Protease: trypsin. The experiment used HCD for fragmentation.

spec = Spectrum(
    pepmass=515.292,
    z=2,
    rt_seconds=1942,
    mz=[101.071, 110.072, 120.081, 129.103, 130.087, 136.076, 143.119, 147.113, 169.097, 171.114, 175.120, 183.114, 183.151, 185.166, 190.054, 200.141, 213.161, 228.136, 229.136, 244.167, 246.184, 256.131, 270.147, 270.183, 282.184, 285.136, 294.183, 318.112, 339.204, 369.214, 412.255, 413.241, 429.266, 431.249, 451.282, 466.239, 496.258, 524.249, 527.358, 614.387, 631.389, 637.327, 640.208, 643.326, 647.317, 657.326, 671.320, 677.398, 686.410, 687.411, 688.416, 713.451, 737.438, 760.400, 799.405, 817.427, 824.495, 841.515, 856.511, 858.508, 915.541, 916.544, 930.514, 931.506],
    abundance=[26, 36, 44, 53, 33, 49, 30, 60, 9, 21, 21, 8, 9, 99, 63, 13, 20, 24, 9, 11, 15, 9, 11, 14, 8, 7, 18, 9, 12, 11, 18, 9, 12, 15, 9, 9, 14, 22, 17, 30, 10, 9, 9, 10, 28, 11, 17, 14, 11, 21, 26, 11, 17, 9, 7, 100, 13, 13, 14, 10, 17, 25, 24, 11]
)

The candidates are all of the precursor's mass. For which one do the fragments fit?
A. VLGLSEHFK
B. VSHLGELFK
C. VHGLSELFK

(A)
Match counts for b and y ions: 9 for A, 3 for B and 3 for C.

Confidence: 99%
Assigned peaks: immonium H (110.072); immonium F (120.081); y1-H2O (129.103); y1-NH3 (130.087); y1 (147.113); a2 (185.166); b2 (213.161); b3 (270.183); y2 (294.183); y3 (431.249); y5 (647.317); y6 (760.400); y7-H2O (799.405); y7 (817.427); y8 (930.514)